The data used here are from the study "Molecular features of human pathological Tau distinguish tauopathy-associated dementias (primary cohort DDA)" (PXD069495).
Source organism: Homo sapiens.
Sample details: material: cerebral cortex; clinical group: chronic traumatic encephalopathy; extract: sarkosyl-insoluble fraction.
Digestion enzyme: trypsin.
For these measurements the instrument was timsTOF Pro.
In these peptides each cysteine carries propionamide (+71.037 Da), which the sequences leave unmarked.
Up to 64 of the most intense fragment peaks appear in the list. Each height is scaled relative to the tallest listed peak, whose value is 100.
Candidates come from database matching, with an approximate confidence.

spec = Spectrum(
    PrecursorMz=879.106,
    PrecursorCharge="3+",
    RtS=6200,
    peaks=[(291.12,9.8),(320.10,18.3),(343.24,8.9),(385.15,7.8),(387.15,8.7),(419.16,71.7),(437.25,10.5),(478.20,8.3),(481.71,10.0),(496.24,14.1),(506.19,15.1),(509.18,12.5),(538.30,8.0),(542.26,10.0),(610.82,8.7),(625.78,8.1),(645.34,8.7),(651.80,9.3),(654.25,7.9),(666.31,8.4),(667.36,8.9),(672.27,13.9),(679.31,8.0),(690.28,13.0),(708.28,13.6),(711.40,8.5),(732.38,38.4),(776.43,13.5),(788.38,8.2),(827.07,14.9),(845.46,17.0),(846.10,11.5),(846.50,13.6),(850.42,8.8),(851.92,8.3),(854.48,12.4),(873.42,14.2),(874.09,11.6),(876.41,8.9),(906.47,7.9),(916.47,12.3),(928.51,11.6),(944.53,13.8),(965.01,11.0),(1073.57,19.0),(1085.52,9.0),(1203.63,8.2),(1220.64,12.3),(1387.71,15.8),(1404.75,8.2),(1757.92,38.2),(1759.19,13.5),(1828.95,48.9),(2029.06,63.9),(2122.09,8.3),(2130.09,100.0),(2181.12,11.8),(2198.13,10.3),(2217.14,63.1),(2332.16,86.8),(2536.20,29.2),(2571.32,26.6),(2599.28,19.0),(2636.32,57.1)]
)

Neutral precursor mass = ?
Mass (neutral) 2634.296 Da, computed as (m/z − 1.00728) × 3.

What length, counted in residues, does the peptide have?
Length: 23 residues.

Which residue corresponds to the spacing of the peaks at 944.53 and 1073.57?
Gap of 129.04 observed, consistent with residue mass 129.04 for glutamate (E).

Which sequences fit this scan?
- VGM(ox)DSTTVNYFALFEVISHSFVR	0.99

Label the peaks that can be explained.
- 2130.09: y18+
- 2332.16: y20+
- 419.16: b4+
- 2029.06: y17+
- 2217.14: y19+
- 1828.95: y15+
- 732.38: y6+
- 2536.20: y22+
- 1073.57: y9+
- 845.46: y7+
- 506.19: b5+
- 827.07: y21+++
- 873.42: precursor-NH3+++
- 944.53: y8+
- 708.28: b7+
- 776.43: y13++
- 690.28: b7-H2O+
- 1220.64: y10+
- 437.25: internal-VISH
- 667.36: y11++
- 610.82: y10++
- 645.34: y5+
- 478.20: a5+
- 1404.75: y12+
- 1203.63: y10-NH3+
- 906.47: y15-NH3++